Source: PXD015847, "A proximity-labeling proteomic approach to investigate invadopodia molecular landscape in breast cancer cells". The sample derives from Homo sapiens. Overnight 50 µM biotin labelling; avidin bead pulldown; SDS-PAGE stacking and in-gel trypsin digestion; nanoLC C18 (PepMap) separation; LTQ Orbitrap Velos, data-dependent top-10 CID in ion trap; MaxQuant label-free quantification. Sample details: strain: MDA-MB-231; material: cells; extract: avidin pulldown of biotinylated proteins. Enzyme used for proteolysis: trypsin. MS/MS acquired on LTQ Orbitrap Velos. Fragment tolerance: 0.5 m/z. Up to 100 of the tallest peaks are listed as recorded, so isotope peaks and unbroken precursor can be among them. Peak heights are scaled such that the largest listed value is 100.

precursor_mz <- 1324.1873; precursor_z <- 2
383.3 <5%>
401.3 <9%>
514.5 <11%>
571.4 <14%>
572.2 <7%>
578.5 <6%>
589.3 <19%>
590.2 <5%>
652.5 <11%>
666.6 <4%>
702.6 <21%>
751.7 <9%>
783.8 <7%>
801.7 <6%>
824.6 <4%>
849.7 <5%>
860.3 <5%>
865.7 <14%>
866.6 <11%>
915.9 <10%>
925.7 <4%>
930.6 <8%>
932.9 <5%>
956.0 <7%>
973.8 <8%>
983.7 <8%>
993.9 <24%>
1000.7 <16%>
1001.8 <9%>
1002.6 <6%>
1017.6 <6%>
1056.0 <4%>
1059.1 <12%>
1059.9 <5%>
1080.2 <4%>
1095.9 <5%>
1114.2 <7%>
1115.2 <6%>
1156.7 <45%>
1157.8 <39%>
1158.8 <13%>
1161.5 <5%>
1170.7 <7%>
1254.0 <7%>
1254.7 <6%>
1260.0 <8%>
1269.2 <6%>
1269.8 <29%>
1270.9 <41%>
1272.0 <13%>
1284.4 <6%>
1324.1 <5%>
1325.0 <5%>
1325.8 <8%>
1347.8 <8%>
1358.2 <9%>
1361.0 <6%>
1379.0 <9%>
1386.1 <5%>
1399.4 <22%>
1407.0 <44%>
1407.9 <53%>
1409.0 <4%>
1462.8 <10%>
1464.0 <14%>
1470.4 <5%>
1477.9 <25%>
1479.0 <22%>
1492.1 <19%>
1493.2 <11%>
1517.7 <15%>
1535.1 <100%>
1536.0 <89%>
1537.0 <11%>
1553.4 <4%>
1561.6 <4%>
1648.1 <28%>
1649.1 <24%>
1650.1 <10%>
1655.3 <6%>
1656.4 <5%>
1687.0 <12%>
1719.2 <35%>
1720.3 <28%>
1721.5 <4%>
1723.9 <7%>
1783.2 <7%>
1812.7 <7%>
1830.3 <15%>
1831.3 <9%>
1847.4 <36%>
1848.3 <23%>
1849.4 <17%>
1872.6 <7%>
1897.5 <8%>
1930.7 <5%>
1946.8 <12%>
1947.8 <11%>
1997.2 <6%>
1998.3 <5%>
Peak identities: 652.5 (y5), 751.7 (y6 +V), 865.7 (y7 +N), 993.9 (y8 +Q), 1156.7 (y9 +Y), 1269.8 (y10 +L), 1407.0 (y11 +H), 1477.9 (y12 +A), 1535.1 (y13 +G), 1648.1 (y14 +L), 824.6 (y14^2+), 1719.2 (y15 +A), 860.3 (y15^2+), 1847.4 (y16 +Q), 973.8 (y17^2+ +V), 589.3 (b6), 702.6 (b7 +L), 801.7 (b8 +V), 1000.7 (b10 +QA), 1170.7 (b12 +LG), 1379.0 (b14 +AH), 1492.1 (b15 +L), 1655.3 (b16 +Y), 1783.2 (b17 +Q), 401.3 (b4-H2O), 514.5 (b5-H2O), 571.4 (b6-H2O), 783.8 (b8-H2O), 983.7 (b10-NH3), 1095.9 (b11-H2O), 1361.0 (b14-H2O), 1464.0 (a15), 572.2 (b6-H2O isotope), 590.2 (b6 isotope), 1001.8 (b10 isotope), 1157.8 (y9 isotope), 1479.0 (y12 isotope), 1493.2 (b15 isotope), 1536.0 (y13 isotope), 1649.1 (y14 isotope), 1656.4 (b16 isotope), 1720.3 (y15 isotope), 1848.3 (y16 isotope)
ID: S[Formyl]TTTIGLVQALGAHLYQNVFAC[Carbamidomethyl]VR
Confidence: 0.20
Other possibilities: ST[Formyl]TTIGLVQALGAHLYQNVFAC[Carbamidomethyl]VR, 0.15; STT[Formyl]TIGLVQALGAHLYQNVFAC[Carbamidomethyl]VR, 0.15; STTT[Formyl]IGLVQALGAHLYQNVFAC[Carbamidomethyl]VR, 0.15; anything else, 0.35
Measured neutral mass: 2646.360 Da